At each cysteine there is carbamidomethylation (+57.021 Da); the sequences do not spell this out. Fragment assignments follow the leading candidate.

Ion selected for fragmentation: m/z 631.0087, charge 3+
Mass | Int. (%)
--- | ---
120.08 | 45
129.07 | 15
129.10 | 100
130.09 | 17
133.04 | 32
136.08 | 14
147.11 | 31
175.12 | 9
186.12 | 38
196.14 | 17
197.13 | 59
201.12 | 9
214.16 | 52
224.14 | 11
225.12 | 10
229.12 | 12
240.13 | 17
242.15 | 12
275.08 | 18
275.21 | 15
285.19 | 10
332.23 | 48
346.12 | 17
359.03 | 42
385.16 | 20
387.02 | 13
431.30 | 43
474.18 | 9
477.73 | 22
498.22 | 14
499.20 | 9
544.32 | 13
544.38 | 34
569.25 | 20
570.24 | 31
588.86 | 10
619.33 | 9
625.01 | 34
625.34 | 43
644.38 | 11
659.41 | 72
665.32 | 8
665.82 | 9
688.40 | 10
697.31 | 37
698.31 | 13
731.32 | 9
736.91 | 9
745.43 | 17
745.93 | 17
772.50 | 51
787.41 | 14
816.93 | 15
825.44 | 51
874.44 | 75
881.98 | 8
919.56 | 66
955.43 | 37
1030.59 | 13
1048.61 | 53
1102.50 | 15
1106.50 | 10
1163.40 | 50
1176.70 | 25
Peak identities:
  147.11 y1 +K
  275.21 y2 +K
  332.23 y3 +G
  431.30 y4 +V
  544.38 y5 +I
  659.41 y6 +D
  772.50 y7 +L
  919.56 y8 +F
  1048.61 y9 +E
  1176.70 y10 +K
  588.86 y10++
  688.40 y12++ +AQ
  745.43 y13++ +N
  825.44 y14++ +C
  881.98 y15++ +I
  242.15 b2 +QI
  129.10 y1-H2O
  130.09 y1-NH3
  1030.59 y9-H2O
  644.38 y11-NH3++
  736.91 y13-NH3++
  816.93 y14-NH3++
  224.14 b2-H2O
  225.12 b2-NH3
  385.16 b3-NH3
  498.22 b4-H2O
  499.20 b4-NH3
  569.25 b5-H2O
  570.24 b5-NH3
  697.31 b6-H2O
  955.43 b8-NH3
  477.73 b8-H2O++
  1102.50 b9-NH3
  665.32 b11-H2O++
  214.16 a2
  625.01 prec-H2O+++
  625.34 prec-NH3+++
  186.12 int GK
  201.12 int LD-CO
  229.12 int LD
  275.08 int CN
  285.19 int VGK
  346.12 int CNA
  474.18 int CNAQ
  120.08 immonium F
  133.04 immonium C(cam)
  665.82 b11-H2O++ M+1
  698.31 b6-H2O M+1
  745.93 y13++ M+1
Best candidate: QICNAQKEFLDIVGKK [0.99]
PTMs: only the fixed ones | Molecular formula: C83H139N23O25S | Calculated mass: 1890.0033 Da | Precursor error: +0.5 ppm | Intensity explained: 78% | Precursor neutral mass: 1890.004 Da

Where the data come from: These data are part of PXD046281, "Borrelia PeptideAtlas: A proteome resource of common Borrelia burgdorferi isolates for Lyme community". The analysed material came from Borreliella burgdorferi. Sample conditions: run type: fraction series; strain: B31-5A4; extract: total proteome, high pH reversed-phase fractionation; fraction: fraction 13.